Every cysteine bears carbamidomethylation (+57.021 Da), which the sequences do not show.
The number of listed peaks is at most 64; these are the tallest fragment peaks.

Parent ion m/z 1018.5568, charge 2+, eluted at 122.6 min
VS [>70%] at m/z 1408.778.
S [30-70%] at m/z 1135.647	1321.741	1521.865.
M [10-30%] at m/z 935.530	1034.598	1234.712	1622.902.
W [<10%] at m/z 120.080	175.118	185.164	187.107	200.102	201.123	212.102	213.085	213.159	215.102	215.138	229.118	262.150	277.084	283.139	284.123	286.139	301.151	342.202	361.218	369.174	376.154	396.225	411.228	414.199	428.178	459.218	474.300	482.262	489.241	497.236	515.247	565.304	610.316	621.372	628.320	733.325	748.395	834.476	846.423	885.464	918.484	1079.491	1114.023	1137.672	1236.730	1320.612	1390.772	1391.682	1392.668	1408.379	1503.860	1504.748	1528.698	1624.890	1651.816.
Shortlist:
1. DVAQTISSVTVTNVFIVSR (99%)
Mods: none
Elemental formula: C89H150N24O30
Precursor error: +2.0 ppm
Explained intensity: 82%
Source protein: Global transcriptional regulator CodY (codY, P63843)
Location: 26-44
Organism: Staphylococcus aureus
Neutral mass: 2035.099 Da
Residues whose order the peaks leave open: D1-V2, N13-V14
Labelled peaks:
- y1, 175.12
- y2, 262.15
- y3, 361.22
- y4, 474.30
- y5, 621.37
- y7, 834.48
- y8, 935.53
- y9, 1034.60
- y10, 1135.65
- y11, 1234.71
- y12, 1321.74
- y13, 1408.78
- y14, 1521.87
- y15, 1622.90
- b2, 215.10
- b3, 286.14
- b4, 414.20
- b5, 515.25
- y13-18, 1390.77
- y14-18, 1503.86
- b5-18, 497.24
- b6-18, 610.32
- a2, 187.11
- internal IV-28, 185.16
- internal AQ, 200.10
- internal IS, 201.12
- internal IV, 213.16
- internal TI, 215.14
- internal AQT-18, 283.14
- internal AQT, 301.15
- F immonium, 120.08

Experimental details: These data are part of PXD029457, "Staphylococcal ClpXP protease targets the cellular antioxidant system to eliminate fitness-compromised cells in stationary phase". The biological material was derived from Staphylococcus aureus. Protease for the digest: trypsin. The measurements were made on Orbitrap Fusion Lumos.